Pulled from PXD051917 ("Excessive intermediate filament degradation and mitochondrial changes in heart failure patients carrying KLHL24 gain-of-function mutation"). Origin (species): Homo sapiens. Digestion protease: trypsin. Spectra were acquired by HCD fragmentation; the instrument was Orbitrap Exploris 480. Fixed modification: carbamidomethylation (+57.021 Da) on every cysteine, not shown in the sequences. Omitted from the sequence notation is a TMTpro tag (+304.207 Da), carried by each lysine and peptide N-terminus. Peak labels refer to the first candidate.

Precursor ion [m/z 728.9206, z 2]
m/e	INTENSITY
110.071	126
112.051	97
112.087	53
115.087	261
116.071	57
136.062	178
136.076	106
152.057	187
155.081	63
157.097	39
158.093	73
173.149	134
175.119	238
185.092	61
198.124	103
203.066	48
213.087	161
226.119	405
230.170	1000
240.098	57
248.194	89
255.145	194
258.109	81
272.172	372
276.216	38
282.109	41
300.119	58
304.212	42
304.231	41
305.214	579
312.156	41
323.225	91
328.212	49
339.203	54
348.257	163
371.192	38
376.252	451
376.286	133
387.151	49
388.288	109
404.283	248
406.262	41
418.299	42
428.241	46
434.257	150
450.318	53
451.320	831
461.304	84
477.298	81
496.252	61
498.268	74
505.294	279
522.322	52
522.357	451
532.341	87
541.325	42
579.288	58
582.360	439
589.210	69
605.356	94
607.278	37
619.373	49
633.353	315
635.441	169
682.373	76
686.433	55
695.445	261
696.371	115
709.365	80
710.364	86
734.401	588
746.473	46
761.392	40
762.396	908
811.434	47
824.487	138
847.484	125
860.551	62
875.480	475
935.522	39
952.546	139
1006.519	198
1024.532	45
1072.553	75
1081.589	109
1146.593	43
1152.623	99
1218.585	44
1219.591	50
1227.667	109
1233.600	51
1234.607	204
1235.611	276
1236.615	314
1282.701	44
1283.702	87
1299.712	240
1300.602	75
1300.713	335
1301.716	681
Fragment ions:
m/z 451.320: y1 +K
m/z 582.360: y2 +M
m/z 695.445: y3 +I
m/z 824.487: y4 +E
m/z 952.546: y5 +Q
m/z 1081.589: y6 +E
m/z 376.252: b1 +A
m/z 505.294: b2 +E
m/z 633.353: b3 +Q
m/z 762.396: b4 +E
m/z 875.480: b5 +I
m/z 1006.519: b6 +M
m/z 935.522: y5-NH3
m/z 348.257: a1
m/z 477.298: a2
m/z 605.356: a3
m/z 847.484: a5
m/z 371.192: internal QEI
m/z 387.151: internal EQE
m/z 305.214: whole tag
Ranking:
1. AEQEIMK [99%]
Molecular formula: C51[13C]14H111N11[15N]4O19S
Calculated monoisotopic mass: 1455.8252 Da
Mass error: +1.0 ppm
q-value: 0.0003
Protein match: Insulin-like growth factor 2 mRNA-binding protein 1 (IGF2BP1, Q9NZI8)
Measured neutral mass: 1455.827 Da
Probable co-eluting peptide: VGASDPSDSSDPQIAK [z=3] - b2 461.304, y2 522.357, b3 532.341, b4 619.373, y3 635.441, b5 734.401, y5 860.551